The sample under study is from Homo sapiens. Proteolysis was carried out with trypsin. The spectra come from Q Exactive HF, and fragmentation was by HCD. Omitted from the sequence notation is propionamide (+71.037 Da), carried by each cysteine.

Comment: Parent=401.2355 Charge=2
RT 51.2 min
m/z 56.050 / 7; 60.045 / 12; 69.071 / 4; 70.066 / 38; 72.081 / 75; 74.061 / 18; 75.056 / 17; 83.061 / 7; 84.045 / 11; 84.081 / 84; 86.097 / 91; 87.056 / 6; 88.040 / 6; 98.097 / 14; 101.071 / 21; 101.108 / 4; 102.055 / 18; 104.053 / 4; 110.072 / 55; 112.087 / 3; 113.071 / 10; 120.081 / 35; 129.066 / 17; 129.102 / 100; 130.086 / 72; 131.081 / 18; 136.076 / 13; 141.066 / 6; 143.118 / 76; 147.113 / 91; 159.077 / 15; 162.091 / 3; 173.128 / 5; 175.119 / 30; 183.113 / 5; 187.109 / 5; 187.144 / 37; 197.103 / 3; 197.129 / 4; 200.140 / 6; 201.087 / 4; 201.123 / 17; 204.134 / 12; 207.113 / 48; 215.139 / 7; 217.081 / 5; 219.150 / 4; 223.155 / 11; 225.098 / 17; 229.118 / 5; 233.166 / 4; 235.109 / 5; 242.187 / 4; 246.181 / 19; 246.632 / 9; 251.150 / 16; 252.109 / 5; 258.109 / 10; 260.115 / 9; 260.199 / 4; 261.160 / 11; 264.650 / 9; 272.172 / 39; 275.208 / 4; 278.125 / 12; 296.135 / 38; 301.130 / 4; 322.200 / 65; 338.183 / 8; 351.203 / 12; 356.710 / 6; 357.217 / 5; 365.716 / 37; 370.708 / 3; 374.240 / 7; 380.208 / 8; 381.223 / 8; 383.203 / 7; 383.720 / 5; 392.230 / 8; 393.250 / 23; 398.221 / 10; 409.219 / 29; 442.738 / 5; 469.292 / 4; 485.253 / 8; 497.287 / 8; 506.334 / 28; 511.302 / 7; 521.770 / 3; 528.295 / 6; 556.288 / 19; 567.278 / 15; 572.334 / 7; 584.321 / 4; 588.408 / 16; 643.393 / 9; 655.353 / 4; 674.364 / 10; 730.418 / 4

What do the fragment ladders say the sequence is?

Precursor neutral mass is 800.456 Da (m/z 401.2355, charge state 2+).

y ladder, starting at 19.018 for water plus a proton, read from the C-terminus:
y1 147.113: +128.095 = K
y2 246.181: +99.068 = V
y3 393.250: +147.069 = F
y4 506.334: +113.084 = L/I
y5 643.393: +137.059 = H
y6 730.418: +87.025 = S
Final y -> MH+: 71.05 = A

The b series goes from the N-terminus, and its starting value is a proton (1.007):
b2 159.077: +158.070 = a gap that may be A + S, or G + T (this step gives no order)
b3 296.135: +137.058 = H
b4 409.219: +113.084 = L/I
b5 556.288: +147.069 = F
b6 655.353: +99.065 = V
Between the last b ion and the whole peptide (MH+ - H2O): 128.10 = K

The peptide that matches is ASHIFVK, with a calculated mass of 800.454 Da. The steps do not tell L from I, so the letters chosen there are not shown by the ladders.

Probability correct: 0.99
Fragment matches: y1-H2O = 129.10, imm L/I = 86.10, y1 = 147.11, imm K-NH3 = 84.08, imm V = 72.08, y1-NH3 = 130.09, y5^2 = 322.20, imm H = 110.07, b3 = 296.14, y6^2 = 365.72, imm F = 120.08, b4 = 409.22, y4 = 506.33, y3 = 393.25, b5 = 556.29, y2 = 246.18, a2 = 131.08, SH internal = 225.10, HI internal = 251.15, b2 = 159.08, imm S = 60.05, b3-H2O = 278.13, IF internal = 261.16, HI-CO internal = 223.16, HIF internal = 398.22, y5 = 643.39, HIFV internal = 497.29, a4 = 381.22, p-H2O^2 = 392.23, SHI internal = 338.18, SHIF internal = 485.25, b2-H2O = 141.07, a5 = 528.30, y6-H2O^2 = 356.71, IF-CO internal = 233.17, y6 = 730.42, imm K = 101.11, b6 = 655.35, SH-CO internal = 197.10